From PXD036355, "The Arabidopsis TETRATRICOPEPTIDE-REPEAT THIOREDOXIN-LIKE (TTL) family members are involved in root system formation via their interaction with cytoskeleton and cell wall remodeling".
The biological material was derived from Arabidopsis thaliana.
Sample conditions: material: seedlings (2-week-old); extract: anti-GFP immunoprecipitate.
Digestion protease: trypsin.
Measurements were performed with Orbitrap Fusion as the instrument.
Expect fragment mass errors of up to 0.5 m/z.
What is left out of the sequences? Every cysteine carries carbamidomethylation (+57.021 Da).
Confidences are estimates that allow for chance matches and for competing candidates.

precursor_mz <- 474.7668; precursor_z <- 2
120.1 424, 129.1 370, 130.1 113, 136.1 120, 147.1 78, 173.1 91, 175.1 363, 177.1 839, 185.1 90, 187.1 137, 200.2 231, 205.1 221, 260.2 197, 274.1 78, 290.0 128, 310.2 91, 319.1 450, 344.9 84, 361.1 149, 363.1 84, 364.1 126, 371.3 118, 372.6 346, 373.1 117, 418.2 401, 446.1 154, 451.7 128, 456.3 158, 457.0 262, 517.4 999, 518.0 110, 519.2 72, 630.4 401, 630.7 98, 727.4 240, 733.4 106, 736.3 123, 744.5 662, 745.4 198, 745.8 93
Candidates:
  GFNLVKDR 99%
Chemical formula: C42H69N13O12
Calculated mass: 947.5189 Da
Error: +0.2 ppm
Intensity explained: 64%
Bond coverage: 7 of 7
Neutral mass: 947.519 Da
Fragment matches: 175.1: y1 | 290.0: y2 | 418.2: y3 | 517.4: y4 | 630.4: y5 | 744.5: y6 | 372.6: y6^2+ | 446.1: y7^2+ | 205.1: b2 | 319.1: b3 | 727.4: y6-NH3 | 187.1: b2-H2O | 177.1: a2 | 120.1: immonium F | 745.4: y6 M+1